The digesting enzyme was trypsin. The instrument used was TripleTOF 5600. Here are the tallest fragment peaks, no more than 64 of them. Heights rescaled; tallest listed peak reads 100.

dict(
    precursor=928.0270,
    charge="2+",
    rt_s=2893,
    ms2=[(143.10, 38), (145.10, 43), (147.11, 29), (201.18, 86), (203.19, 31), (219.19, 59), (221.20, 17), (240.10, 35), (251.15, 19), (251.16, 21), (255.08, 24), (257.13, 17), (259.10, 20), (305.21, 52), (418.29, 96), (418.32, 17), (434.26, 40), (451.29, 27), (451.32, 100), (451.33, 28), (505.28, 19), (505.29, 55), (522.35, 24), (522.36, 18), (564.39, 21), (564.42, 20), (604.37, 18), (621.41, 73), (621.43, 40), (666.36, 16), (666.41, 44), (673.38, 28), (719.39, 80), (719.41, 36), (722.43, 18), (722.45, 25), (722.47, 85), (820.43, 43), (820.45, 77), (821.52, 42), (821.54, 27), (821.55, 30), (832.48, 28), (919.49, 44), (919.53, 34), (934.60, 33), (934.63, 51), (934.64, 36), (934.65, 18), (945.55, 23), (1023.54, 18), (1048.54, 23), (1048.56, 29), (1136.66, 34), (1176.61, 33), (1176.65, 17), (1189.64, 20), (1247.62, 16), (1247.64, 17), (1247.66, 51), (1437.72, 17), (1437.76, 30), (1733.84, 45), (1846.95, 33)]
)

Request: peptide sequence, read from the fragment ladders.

The precursor m/z of 928.0270 at charge 2+ translates to a neutral mass of 1854.039 Da.

The y ladder begins at 19.018 (water plus a proton) and is read from the C-terminus:
y1 451.32: +432.30 = K(+304.21)
y2 522.36: +71.04 = A
y4 666.41: +144.05 = possibly G + S
y 1136.66: +470.25 = an unassigned stretch
y 1437.76: +301.10 = possibly D + W
Gap from the last y ion to MH+: 417.29 = L/I with the terminal +304.21

Reading from the N-terminal end, the b series starts at a proton (1.007):
b1 418.29: +417.28 = L/I with the terminal +304.21
b2 604.37: +186.08 = W
b3 719.41: +115.04 = D
b4 832.48: +113.07 = L/I
b5 945.55: +113.07 = L/I

Across the two ladders, b 945.55 to the complement of y 666.41: 244.09 = possibly M(+15.99) + P

The steps fix (+304.21)-LWDLL<244.09><144.05>AK(+304.21), where a mass stands for residues that they leave open. L = Leu or Ile.

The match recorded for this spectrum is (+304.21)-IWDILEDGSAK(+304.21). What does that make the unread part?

244.09 = ED (calculated 244.070)
144.05 = GS (calculated 144.053)
Total: 1854.035 Da calculated, 1854.039 Da from the precursor.

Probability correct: 99%
Annotated peaks: 451.32 (y1) | 522.36 (y2) | 666.41 (y4) | 1023.54 (y7) | 1136.66 (y8) | 1437.76 (y10) | 719.39 (y10²⁺) | 418.29 (b1) | 604.37 (b2) | 719.41 (b3) | 832.48 (b4) | 945.55 (b5) | 1189.64 (b7) | 919.49 (p-NH3²⁺) | 305.21 (tag ion)
Apparently also in the isolation window: (+304.21)-EAPAFVEQATEQQILVTGIK(+304.21) [z=3] - 505.29 (b2) | 673.38 (b4) | 722.47 (y4) | 820.45 (b5) | 821.54 (y5) | 934.63 (y6) | 1048.56 (b7) | 1176.61 (b8) | 1247.66 (b9) | 1846.95 (b14)